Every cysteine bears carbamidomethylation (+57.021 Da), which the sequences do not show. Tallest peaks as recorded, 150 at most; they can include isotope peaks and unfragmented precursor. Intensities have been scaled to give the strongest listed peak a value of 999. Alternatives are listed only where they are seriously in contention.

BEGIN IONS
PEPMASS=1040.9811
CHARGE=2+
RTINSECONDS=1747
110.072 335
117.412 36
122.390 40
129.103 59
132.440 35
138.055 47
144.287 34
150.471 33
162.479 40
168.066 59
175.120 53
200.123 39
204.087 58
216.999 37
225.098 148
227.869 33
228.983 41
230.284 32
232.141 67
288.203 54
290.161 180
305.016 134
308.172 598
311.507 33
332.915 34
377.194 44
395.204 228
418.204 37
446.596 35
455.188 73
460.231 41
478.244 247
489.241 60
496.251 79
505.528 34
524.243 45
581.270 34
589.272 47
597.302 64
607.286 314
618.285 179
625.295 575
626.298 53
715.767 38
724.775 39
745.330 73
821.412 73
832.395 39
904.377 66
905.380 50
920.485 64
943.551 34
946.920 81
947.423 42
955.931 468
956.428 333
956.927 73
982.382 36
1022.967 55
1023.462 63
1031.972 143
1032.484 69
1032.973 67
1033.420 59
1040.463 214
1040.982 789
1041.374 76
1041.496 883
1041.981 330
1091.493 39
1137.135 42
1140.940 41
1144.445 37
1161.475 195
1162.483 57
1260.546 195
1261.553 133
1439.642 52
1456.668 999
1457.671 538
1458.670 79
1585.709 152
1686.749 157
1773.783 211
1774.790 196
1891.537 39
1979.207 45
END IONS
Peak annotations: y14 = 1456.668, parent 2+ = 1040.982, b3 = 308.172, b6 = 625.295, y14 iso1 = 1457.671, y18 2+ = 955.931, H immonium = 110.072, y18 2+ iso1 = 956.428, b6-H2O = 607.286, b5-H2O = 478.244, b4 = 395.204, y17 = 1773.783, y17 iso1 = 1774.790, y12 = 1260.546, y11 = 1161.475, b3-H2O = 290.161, y6 = 618.285, y16 = 1686.749, y15 = 1585.709, internal HS = 225.098, parent-H2O 2+ = 1031.972, y12 iso1 = 1261.553, y18-H2O 2+ = 946.920, y14 iso2 = 1458.670, b5 = 496.251, internal HSTE = 455.188, b8 = 821.412, y18 2+ iso2 = 956.927, y2 = 232.141, y9 = 904.377, b9 = 920.485, a6 = 597.302, y5 = 489.241, y10 = 1033.420, y11 iso1 = 1162.483, b6 iso1 = 626.298, y1 = 175.120, y14-NH3 = 1439.642, y9 iso1 = 905.380, b4-H2O = 377.194, y18-H2O 2+ iso1 = 947.423, y11-NH3 = 1144.445, y4 = 418.204
Likeliest peptide: AVHSTEPVVQENGDEAGEGR [almost certain, 99%]
Modified residues: none
Molecular formula: C84H133N27O35
Precursor mass error: +0.9 ppm
Matched intensity: 72%
Backbone bonds with an ion: 14 of 19
Protein match: Vigilin (HDLBP, Q00341)
Organism: Homo sapiens
Neutral mass: 2079.948 Da

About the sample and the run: Sample species: Homo sapiens. Experimental condition: material: bladder tissue; method: LC-MS/MS, Q Exactive HF. Fragmentation: HCD.